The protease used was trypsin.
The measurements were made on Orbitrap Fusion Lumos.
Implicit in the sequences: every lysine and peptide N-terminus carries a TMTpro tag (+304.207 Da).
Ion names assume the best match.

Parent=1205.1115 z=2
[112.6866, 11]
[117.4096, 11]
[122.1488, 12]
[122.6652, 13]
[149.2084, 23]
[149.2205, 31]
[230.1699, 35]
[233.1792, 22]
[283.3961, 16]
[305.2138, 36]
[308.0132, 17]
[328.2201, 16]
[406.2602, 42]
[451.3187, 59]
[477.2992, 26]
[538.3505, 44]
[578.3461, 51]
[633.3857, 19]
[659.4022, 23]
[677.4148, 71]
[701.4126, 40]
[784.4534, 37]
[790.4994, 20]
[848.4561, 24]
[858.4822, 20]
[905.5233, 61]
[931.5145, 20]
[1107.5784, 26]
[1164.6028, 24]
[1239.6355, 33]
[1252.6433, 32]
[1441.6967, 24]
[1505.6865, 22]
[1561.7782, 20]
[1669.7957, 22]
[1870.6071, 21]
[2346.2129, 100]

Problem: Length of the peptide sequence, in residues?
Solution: 16 residues long.

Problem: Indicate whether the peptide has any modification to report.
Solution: Yes, record oxidation on M13.

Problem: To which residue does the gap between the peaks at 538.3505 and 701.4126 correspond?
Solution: The step is 163.0621; tyrosine (Y) has residue mass 163.0633 and matches it.

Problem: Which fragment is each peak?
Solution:
- y_1 +K, 451.3187
- y_2 +S, 538.3505
- y_3 +Y, 701.4126
- y_4 +M[+15.9949], 848.4561
- b_1 +T, 406.2602
- b_2 +A, 477.2992
- b_3 +T, 578.3461
- b_4 +V, 677.4148
- b_5 +L, 790.4994
- b_6 +D, 905.5233
- b_8 +SD, 1107.5784
- b_9 +G, 1164.6028
- b_12 +SYF, 1561.7782
- y_4-CH4SO, 784.4534
- y_5-CH4SO, 931.5145
- b_4-H2O, 659.4022
- tag ion, 305.2138

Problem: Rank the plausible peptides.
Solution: {"TATVLDSDGSYFM[+15.9949]YSK": "firm, 99%"}

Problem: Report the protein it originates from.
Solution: Ig gamma-2A chain C region secreted form (P01864), residues 282 to 297 (not unique: other genes encoding it, 4).